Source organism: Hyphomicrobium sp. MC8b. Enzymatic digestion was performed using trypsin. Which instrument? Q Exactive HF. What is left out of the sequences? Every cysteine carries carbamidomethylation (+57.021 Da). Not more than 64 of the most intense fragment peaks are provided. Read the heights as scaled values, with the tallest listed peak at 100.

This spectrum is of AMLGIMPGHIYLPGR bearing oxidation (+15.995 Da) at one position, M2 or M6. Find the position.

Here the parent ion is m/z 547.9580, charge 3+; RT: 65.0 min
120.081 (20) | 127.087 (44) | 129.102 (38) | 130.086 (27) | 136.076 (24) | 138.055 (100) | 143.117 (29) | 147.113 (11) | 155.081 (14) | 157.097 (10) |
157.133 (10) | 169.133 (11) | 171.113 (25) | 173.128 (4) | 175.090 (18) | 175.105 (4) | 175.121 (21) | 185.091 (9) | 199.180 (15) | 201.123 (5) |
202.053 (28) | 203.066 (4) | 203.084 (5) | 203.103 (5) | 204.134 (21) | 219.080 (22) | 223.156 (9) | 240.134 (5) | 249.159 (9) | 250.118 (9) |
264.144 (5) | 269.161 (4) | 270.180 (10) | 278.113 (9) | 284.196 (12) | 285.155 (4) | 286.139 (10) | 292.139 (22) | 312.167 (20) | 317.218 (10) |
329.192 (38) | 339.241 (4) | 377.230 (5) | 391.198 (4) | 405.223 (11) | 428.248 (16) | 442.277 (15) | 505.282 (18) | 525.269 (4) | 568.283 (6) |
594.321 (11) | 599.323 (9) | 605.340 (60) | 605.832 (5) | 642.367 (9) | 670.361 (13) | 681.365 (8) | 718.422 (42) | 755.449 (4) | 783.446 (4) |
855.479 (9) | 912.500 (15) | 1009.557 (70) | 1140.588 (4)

b2+ at 219.080 and y10+ at 1140.588 can be matched with the modification on M2, but not with it on M6. site: M2 | peptide: AM[Oxidation]LGIMPGHIYLPGR.

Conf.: secure
Explained peaks: immonium Y (136.076), b2-CH4SO+ (155.081), y1+ (175.121), b2+ (219.080), internal LGI (284.196), internal PGH (292.139), y3-NH3+ (312.167), y3+ (329.192), internal PGHI (405.223), y7++ (428.248), y4+ (442.277), y9++ (505.282), internal PGHIY (568.283), y5+ (605.340), y6+ (718.422), y7+ (855.479), y8+ (912.500), y9+ (1009.557), y10+ (1140.588)